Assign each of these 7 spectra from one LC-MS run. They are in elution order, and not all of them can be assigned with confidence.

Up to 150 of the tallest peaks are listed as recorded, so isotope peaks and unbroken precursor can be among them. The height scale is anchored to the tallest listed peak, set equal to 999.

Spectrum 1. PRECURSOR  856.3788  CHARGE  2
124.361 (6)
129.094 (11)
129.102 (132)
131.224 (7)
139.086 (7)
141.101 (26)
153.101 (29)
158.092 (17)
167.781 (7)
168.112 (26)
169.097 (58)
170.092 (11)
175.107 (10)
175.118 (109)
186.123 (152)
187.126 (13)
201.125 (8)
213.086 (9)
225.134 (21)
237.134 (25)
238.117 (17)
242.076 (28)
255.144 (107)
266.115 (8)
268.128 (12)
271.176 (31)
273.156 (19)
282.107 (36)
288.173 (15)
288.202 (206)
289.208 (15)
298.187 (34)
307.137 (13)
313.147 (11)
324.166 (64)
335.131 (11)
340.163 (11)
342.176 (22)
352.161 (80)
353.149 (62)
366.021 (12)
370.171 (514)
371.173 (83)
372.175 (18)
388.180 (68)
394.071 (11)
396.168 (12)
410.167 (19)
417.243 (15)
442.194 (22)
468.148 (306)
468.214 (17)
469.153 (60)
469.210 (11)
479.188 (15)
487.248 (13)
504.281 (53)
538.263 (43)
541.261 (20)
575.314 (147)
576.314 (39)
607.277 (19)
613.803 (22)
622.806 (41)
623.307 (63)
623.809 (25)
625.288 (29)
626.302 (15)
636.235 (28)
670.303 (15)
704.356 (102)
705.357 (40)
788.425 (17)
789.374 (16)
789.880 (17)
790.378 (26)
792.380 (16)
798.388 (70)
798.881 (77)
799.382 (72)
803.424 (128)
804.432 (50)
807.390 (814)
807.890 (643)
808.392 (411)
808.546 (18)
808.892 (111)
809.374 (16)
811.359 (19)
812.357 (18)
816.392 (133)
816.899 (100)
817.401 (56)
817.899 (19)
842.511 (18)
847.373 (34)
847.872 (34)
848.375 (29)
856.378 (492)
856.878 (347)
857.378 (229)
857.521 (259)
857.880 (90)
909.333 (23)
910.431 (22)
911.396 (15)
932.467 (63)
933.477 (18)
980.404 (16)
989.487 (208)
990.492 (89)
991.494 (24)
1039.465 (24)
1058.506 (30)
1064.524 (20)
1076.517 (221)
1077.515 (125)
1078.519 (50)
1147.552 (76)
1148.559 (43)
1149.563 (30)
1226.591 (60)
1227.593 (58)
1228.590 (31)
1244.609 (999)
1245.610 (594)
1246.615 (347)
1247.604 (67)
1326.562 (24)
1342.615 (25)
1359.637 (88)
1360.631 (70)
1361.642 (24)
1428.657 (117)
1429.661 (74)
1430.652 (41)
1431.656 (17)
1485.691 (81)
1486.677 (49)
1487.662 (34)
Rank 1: KGS[Phospho]DPASGEVEASELR
Chance of being right: 0.98
Precursor mass error: -1.8 ppm
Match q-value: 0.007
Annotated peaks: {"158.092": "y1-NH3+", "168.112": "b2-H2O+", "169.097": "b2-NH3+", "175.118": "y1+", "186.123": "b2+", "187.126": "b2+ 13C", "213.086": "internal-DP", "255.144": "b3-H3PO4+", "271.176": "y2-NH3+", "288.202": "y2+", "289.208": "y2+ 13C", "313.147": "internal-PASG", "370.171": "b4-H3PO4+", "371.173": "b4-H3PO4+ 13C", "372.175": "b4-H3PO4+ 13C2", "417.243": "y3+", "442.194": "internal-PASGE", "468.148": "b4+", "469.153": "b4+ 13C", "487.248": "y4-NH3+", "504.281": "y4+", "538.263": "b6-H3PO4+", "541.261": "internal-PASGEV", "575.314": "y5+", "576.314": "y5+ 13C", "613.803": "y12-H2O++", "622.806": "y12++", "623.307": "y12++ 13C", "623.809": "y12++ 13C2", "625.288": "b7-H3PO4+", "636.235": "b6+", "704.356": "y6+", "705.357": "y6+ 13C", "803.424": "y7+", "804.432": "y7+ 13C", "807.390": "precursor-H3PO4++", "807.890": "precursor-H3PO4++ 13C", "808.392": "precursor-H3PO4++ 13C2", "808.892": "precursor-H3PO4++ 13C3", "811.359": "b9-H3PO4+", "812.357": "b9-H3PO4+ 13C", "847.373": "precursor-H2O++", "847.872": "precursor-H2O++ 13C", "848.375": "precursor-H2O++ 13C2", "856.378": "precursor++", "856.878": "precursor++ 13C", "857.378": "precursor++ 13C2", "857.880": "precursor++ 13C3", "909.333": "b9+", "910.431": "b10-H3PO4+", "932.467": "y8+", "933.477": "y8+ 13C", "989.487": "y9+", "990.492": "y9+ 13C", "991.494": "y9+ 13C2", "1039.465": "b11-H3PO4+", "1058.506": "y10-H2O+", "1076.517": "y10+", "1077.515": "y10+ 13C", "1078.519": "y10+ 13C2", "1147.552": "y11+", "1148.559": "y11+ 13C", "1149.563": "y11+ 13C2", "1226.591": "y12-H2O+", "1227.593": "y12-H2O+ 13C", "1228.590": "y12-H2O+ 13C2", "1244.609": "y12+", "1245.610": "y12+ 13C", "1246.615": "y12+ 13C2", "1342.615": "y13-NH3+", "1359.637": "y13+", "1360.631": "y13+ 13C", "1361.642": "y13+ 13C2", "1428.657": "y14-H3PO4+", "1429.661": "y14-H3PO4+ 13C", "1485.691": "y15-H3PO4+"}

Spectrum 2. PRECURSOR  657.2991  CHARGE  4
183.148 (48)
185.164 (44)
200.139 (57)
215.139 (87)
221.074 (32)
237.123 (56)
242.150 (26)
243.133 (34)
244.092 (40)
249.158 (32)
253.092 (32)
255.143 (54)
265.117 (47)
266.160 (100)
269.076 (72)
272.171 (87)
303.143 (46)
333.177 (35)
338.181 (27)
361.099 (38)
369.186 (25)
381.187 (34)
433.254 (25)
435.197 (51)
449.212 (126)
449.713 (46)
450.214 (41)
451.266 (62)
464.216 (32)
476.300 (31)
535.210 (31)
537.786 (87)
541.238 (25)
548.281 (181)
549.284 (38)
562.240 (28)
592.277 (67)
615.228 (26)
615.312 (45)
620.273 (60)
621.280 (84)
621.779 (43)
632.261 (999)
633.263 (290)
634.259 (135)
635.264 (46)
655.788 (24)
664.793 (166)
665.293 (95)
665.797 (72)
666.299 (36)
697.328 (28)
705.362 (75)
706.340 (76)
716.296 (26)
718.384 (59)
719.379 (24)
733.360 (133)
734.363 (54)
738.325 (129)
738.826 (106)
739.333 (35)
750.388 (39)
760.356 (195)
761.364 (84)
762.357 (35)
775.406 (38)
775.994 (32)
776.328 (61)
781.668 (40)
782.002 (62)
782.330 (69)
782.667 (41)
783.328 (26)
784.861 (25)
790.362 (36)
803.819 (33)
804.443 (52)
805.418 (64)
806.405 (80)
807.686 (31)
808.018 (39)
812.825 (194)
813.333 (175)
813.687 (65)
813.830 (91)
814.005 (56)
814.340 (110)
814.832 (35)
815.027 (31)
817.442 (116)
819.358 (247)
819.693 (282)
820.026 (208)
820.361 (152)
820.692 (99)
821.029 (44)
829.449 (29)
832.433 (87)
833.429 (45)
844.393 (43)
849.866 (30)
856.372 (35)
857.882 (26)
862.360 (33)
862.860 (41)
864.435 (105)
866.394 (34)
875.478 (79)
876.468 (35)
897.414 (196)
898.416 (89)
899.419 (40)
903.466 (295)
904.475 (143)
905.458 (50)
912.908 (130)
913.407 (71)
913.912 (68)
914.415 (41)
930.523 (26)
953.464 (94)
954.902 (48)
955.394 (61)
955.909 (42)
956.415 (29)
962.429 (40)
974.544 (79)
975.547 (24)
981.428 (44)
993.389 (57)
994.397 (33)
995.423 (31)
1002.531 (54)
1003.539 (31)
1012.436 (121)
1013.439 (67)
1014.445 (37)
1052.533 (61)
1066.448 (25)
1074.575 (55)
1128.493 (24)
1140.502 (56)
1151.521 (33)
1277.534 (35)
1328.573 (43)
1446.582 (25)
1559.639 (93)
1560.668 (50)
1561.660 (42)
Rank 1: AVLYRN[+0.9840]GQVC[+45.9877]FSTQDHKPC[+45.9877]NPR
Chance of being right: 0.85
Annotated peaks: {"244.092": "internal-QD", "253.092": "internal-DH", "255.143": "y2-NH3+", "266.160": "internal-HK", "272.171": "y2+", "361.099": "internal-PC[+45.9877]N", "369.186": "y3-NH3+", "381.187": "internal-DHK", "433.254": "internal-LYR", "435.197": "internal-YRN[+0.9840]", "449.212": "y7++", "449.713": "y7++ 13C", "450.214": "y7++ 13C2", "535.210": "y4+", "548.281": "internal-LYRN[+0.9840]", "549.284": "internal-LYRN[+0.9840] 13C", "562.240": "y9-NH3++", "615.228": "y5-NH3+", "621.280": "y10++", "621.779": "y10++ 13C", "632.261": "y5+", "633.263": "y5+ 13C", "664.793": "y11++", "665.293": "y11++ 13C", "665.797": "y11++ 13C2", "666.299": "y11++ 13C3", "718.384": "b6+", "738.325": "y12++", "738.826": "y12++ 13C", "739.333": "y12++ 13C2", "760.356": "y6+", "761.364": "y6+ 13C", "775.406": "b7+", "781.668": "y19+++", "782.002": "y19+++ 13C", "782.330": "y19+++ 13C2", "782.667": "y19+++ 13C3", "803.819": "y13-H2O++", "812.825": "y13++", "813.333": "y13++ 13C", "813.830": "y13++ 13C2", "819.358": "y20+++", "819.693": "y20+++ 13C", "820.026": "y20+++ 13C2", "820.361": "y20+++ 13C3", "856.372": "b15-H2O++", "862.360": "y14++", "862.860": "y14++ 13C", "897.414": "y7+", "898.416": "y7+ 13C", "899.419": "y7+ 13C2", "903.466": "b8+", "904.475": "b8+ 13C", "954.902": "y16++", "974.544": "a9+", "975.547": "a9+ 13C", "995.423": "y8-NH3+", "1002.531": "b9+", "1003.539": "b9+ 13C", "1012.436": "y8+", "1013.439": "y8+ 13C", "1014.445": "y8+ 13C2", "1140.502": "y9+", "1151.521": "b10+", "1328.573": "y11+"}

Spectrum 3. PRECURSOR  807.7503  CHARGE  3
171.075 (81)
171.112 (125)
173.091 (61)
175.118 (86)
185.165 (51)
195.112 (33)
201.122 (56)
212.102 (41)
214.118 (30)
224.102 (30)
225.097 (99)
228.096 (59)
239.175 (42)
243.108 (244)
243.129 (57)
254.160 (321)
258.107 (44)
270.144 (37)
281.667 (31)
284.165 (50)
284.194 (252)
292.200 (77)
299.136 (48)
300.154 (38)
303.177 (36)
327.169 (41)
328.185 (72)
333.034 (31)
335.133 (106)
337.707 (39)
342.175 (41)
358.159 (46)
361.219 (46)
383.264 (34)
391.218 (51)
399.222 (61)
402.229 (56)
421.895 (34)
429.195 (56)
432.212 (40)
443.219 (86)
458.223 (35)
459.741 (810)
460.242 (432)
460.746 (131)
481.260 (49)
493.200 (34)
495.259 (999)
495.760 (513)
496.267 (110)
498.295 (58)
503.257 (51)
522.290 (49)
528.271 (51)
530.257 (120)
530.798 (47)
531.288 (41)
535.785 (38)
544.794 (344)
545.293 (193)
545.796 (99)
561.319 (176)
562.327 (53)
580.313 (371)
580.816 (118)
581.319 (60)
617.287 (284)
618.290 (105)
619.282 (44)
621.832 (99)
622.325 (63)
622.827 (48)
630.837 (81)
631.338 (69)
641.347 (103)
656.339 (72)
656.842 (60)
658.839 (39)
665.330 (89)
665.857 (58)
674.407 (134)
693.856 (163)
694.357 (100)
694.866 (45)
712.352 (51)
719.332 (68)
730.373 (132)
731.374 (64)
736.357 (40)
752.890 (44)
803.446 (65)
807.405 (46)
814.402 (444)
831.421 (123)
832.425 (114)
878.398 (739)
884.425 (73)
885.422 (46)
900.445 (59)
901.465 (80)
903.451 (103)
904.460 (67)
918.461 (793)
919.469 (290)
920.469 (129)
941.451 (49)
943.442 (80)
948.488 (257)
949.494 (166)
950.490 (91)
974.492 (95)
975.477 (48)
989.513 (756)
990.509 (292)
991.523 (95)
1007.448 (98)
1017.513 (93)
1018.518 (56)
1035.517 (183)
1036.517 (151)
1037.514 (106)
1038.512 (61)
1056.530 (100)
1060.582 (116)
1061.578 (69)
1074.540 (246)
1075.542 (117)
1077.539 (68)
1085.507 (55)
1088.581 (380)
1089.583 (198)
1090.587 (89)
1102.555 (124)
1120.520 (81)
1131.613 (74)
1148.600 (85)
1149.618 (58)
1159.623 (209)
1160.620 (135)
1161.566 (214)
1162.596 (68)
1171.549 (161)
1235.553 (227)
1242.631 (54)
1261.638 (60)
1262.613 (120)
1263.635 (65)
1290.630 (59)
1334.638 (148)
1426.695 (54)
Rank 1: RPHAVIEDAVATSGVSTLSSTVSH
Chance of being right: 0.99
Precursor mass error: -0.2 ppm
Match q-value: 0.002
Annotated peaks: {"171.112": "internal-AV", "173.091": "internal-AT", "201.122": "internal-LS", "225.097": "y2-H2O+", "243.108": "y2+", "254.160": "b2+", "284.194": "internal-AVI", "337.707": "b6++", "342.175": "y3+", "358.159": "internal-IED", "391.218": "b3+", "402.229": "b7++", "429.195": "internal-IEDA", "443.219": "y4+", "459.741": "b8++", "460.242": "b8++ 13C", "460.746": "b8++ 13C2", "495.259": "b9++", "495.760": "b9++ 13C", "530.257": "y5+", "535.785": "b10-H2O++", "544.794": "b10++", "545.293": "b10++ 13C", "545.796": "b10++ 13C2", "561.319": "b5+", "562.327": "b5+ 13C", "580.313": "b11++", "580.816": "b11++ 13C", "581.319": "b11++ 13C2", "617.287": "y6+", "618.290": "y6+ 13C", "621.832": "b12-H2O++", "622.325": "b12-NH3++", "622.827": "b12-NH3++ 13C", "630.837": "b12++", "631.338": "b12++ 13C", "674.407": "b6+", "693.856": "b14-H2O++", "694.357": "b14-H2O++ 13C", "712.352": "y7-H2O+", "730.373": "y7+", "731.374": "y7+ 13C", "803.446": "b7+", "831.421": "y8+", "832.425": "y8+ 13C", "900.445": "y9-H2O+", "918.461": "y9+", "919.469": "y9+ 13C", "920.469": "y9+ 13C2", "989.513": "b9+", "990.509": "b9+ 13C", "1017.513": "y10+", "1018.518": "y10+ 13C", "1056.530": "y11-H2O+", "1060.582": "a10+", "1061.578": "a10+ 13C", "1074.540": "y11+", "1075.542": "y11+ 13C", "1088.581": "b10+", "1089.583": "b10+ 13C", "1090.587": "b10+ 13C2", "1159.623": "b11+", "1160.620": "b11+ 13C", "1161.566": "y12+", "1262.613": "y13+"}

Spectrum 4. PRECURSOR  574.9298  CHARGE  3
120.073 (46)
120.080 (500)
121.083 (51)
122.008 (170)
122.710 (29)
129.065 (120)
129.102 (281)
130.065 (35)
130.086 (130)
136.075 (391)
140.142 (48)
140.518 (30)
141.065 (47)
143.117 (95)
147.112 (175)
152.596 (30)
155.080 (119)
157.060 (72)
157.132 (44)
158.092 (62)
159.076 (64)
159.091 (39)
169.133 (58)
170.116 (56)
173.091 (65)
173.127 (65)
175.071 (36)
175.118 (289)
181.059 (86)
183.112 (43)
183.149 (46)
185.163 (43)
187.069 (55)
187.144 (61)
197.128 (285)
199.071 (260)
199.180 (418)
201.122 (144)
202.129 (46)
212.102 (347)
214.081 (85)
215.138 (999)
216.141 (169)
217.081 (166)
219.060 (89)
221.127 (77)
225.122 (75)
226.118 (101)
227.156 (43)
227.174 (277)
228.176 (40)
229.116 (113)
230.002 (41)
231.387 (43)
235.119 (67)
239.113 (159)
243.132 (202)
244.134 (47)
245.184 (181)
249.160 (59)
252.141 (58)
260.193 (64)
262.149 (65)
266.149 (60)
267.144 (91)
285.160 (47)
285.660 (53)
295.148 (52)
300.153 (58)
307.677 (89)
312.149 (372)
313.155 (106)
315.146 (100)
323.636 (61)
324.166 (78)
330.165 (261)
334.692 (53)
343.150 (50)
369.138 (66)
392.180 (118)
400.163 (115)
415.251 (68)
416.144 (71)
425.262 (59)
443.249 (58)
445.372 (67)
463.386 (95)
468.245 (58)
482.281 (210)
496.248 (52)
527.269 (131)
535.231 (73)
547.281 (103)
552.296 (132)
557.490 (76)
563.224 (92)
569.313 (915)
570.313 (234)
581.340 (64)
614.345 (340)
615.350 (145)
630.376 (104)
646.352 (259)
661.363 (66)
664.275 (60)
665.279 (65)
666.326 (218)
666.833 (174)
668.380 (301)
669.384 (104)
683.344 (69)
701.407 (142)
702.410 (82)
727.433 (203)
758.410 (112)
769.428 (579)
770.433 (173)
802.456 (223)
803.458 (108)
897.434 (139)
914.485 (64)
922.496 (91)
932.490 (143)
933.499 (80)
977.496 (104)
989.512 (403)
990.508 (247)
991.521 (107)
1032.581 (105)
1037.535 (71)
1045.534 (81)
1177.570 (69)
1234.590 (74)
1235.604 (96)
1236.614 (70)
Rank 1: no confident match

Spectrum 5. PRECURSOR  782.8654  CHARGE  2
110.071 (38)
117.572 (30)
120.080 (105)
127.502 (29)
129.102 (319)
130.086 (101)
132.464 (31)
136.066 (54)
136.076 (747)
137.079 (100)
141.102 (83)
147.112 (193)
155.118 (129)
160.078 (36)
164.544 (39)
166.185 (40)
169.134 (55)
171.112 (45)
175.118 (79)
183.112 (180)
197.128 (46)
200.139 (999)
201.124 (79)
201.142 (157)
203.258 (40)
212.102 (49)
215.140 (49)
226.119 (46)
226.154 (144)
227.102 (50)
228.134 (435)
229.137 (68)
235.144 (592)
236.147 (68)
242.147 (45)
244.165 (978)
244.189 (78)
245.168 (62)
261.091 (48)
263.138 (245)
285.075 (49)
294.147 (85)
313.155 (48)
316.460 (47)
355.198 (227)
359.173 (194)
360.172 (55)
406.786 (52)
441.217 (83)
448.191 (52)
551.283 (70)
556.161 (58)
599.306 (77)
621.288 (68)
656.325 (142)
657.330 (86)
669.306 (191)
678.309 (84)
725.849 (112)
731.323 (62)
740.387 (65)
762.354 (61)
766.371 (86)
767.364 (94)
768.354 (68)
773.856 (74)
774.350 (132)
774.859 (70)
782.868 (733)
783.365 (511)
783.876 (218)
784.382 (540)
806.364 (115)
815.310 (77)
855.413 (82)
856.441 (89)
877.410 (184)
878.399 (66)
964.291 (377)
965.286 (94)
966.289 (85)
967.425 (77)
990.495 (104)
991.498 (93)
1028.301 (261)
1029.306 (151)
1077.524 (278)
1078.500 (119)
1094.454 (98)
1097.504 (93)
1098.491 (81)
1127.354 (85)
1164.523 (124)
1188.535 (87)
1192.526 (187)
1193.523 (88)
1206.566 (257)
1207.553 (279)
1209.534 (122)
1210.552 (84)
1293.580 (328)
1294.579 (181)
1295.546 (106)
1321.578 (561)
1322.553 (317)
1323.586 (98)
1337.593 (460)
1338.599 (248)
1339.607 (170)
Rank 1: NLMESLAQGPEEPK plus a sodium ion in place of a proton (+21.982 Da), site not determined
Chance of being right: 0.90
Annotated peaks: {"129.102": "y1-H2O+", "130.086": "y1-NH3+", "147.112": "y1+", "183.112": "internal-SL-H2O", "200.139": "a2+", "201.124": "internal-SL", "201.142": "a2+ 13C", "226.154": "y2-H2O+", "227.102": "internal-EP", "228.134": "b2+", "229.137": "b2+ 13C", "244.165": "y2+", "245.168": "y2+ 13C", "261.091": "internal-ME", "355.198": "y3-H2O+", "359.173": "b3+", "621.288": "y5+", "669.306": "y12++", "678.309": "y6+", "725.849": "y13++", "773.856": "precursor-H2O++", "774.350": "precursor-NH3++", "774.859": "precursor-NH3++ 13C", "782.868": "precursor++", "783.365": "precursor++ 13C", "806.364": "y7+", "877.410": "y8+", "990.495": "y9+", "991.498": "y9+ 13C", "1077.524": "y10+", "1188.535": "y11-H2O+", "1192.526": "b11+", "1193.523": "b11+ 13C", "1206.566": "y11+", "1293.580": "a12+", "1294.579": "a12+ 13C", "1321.578": "b12+", "1337.593": "y12+", "1338.599": "y12+ 13C", "1339.607": "y12+ 13C2"}

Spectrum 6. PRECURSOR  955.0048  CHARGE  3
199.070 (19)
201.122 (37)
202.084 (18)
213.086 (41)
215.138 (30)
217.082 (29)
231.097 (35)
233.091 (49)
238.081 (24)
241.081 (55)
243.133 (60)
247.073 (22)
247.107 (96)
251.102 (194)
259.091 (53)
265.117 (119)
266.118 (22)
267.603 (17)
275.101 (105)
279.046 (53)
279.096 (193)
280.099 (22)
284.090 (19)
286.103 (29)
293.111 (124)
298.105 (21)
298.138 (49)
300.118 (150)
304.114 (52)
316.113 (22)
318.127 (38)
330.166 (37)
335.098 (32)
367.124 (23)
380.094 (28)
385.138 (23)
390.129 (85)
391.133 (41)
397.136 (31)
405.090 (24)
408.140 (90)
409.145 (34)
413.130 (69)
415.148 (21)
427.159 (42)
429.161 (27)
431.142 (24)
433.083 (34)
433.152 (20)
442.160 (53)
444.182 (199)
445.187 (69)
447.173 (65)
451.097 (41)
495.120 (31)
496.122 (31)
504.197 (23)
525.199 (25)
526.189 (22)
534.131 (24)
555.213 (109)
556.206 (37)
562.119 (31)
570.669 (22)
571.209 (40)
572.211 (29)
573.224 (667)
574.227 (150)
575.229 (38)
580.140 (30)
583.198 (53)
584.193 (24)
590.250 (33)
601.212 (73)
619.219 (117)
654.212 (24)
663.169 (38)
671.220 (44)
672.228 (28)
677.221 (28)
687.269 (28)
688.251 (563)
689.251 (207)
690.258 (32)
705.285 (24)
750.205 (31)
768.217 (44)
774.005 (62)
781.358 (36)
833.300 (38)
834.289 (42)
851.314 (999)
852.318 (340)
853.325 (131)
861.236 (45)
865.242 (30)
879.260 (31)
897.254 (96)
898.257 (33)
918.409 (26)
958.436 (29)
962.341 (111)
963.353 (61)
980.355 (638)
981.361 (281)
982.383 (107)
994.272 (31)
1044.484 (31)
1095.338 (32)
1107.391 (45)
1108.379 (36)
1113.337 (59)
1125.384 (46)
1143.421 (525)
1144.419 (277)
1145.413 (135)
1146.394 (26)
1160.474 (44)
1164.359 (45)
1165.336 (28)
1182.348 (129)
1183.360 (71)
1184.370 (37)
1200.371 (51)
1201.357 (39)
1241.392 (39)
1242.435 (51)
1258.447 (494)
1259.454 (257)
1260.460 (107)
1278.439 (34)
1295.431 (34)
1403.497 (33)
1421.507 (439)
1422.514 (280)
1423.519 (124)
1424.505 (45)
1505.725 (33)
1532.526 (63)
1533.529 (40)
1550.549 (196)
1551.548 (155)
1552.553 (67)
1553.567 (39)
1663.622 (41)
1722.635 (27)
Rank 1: not identified

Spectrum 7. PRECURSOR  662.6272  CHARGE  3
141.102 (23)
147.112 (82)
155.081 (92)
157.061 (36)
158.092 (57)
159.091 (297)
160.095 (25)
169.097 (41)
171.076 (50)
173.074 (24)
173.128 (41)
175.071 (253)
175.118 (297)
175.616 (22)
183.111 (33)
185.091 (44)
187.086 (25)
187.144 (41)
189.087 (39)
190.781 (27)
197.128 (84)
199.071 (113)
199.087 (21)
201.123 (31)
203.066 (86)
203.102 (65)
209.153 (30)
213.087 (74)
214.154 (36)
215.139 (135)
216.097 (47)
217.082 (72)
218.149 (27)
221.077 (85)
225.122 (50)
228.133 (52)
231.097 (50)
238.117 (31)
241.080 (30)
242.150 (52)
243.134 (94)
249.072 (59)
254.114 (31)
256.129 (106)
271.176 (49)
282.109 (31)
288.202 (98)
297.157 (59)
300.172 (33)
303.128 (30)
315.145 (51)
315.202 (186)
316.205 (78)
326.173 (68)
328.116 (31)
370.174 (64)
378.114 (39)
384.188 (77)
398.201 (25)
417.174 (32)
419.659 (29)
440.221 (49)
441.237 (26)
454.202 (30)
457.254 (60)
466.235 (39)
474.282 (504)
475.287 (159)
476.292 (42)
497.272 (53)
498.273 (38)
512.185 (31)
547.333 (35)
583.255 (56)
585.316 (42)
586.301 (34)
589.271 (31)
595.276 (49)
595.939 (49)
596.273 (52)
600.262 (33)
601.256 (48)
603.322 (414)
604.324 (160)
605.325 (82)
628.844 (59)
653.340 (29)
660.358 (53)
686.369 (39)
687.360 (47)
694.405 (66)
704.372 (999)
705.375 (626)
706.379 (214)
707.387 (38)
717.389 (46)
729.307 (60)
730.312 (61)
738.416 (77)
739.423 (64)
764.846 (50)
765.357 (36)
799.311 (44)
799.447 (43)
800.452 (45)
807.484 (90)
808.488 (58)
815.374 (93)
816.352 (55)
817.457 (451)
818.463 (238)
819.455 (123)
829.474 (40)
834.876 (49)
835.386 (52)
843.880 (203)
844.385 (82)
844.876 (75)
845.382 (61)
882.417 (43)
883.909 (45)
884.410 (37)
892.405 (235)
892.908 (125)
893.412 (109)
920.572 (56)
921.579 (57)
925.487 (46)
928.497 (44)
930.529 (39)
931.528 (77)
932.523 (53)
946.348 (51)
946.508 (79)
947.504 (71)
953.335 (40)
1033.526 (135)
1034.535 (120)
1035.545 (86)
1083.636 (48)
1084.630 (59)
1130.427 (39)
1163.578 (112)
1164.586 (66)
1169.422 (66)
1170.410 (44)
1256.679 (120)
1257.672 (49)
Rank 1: DSPGTNTEESELTEWLR, carrying a sodium ion in place of a proton (+21.982 Da) at an undetermined site
Chance of being right: 0.90
Annotated peaks: {"155.081": "internal-PG", "158.092": "y1-NH3+", "159.091": "imm. W", "160.095": "imm. W 13C", "175.071": "a2+", "175.118": "y1+", "185.091": "internal-SP", "187.144": "internal-LT-CO", "189.087": "internal-ES-CO", "197.128": "internal-LT-H2O", "199.071": "internal-ES-H2O", "203.066": "b2+", "203.102": "internal-TE-CO", "213.087": "internal-TE-H2O", "215.139": "internal-LT", "216.097": "internal-TN", "217.082": "internal-ES", "225.122": "internal-EL-H2O", "231.097": "internal-TE", "238.117": "internal-PGT-H2O", "243.134": "internal-EL", "256.129": "internal-PGT", "271.176": "y2-NH3+", "282.109": "b3-H2O+", "288.202": "y2+", "300.172": "internal-WL", "370.174": "internal-PGTN", "417.174": "internal-TEW", "457.254": "y3-NH3+", "474.282": "y3+", "475.287": "y3+ 13C", "476.292": "y3+ 13C2", "585.316": "y4-H2O+", "586.301": "y4-NH3+", "595.276": "y15+++", "603.322": "y4+", "604.324": "y4+ 13C", "605.325": "y4+ 13C2", "704.372": "y5+", "705.375": "y5+ 13C", "706.379": "y5+ 13C2", "707.387": "y5+ 13C3", "764.846": "y12++", "799.447": "y6-H2O+", "815.374": "y13++", "817.457": "y6+", "818.463": "y6+ 13C", "834.876": "y14-H2O++", "843.880": "y14++", "844.385": "y14++ 13C", "892.405": "y15++", "892.908": "y15++ 13C", "893.412": "y15++ 13C2", "928.497": "y7-H2O+", "953.335": "b9+", "1033.526": "y8+", "1034.535": "y8+ 13C", "1035.545": "y8+ 13C2", "1169.422": "b11+"}

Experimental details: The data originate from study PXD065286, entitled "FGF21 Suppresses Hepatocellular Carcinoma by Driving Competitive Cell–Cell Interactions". Organism(s): Canis lupus familiaris. Conditions of this sample: strain: MDCK; material: cells; genotype: FLAG-tagged ASK1 stable expression with tetracycline-inducible Scrib shRNA; extract: biotin switch, anti-FLAG immunoprecipitation of ASK1, trypsin digest. The digesting enzyme was trypsin. The mass spectrometer was Q Exactive.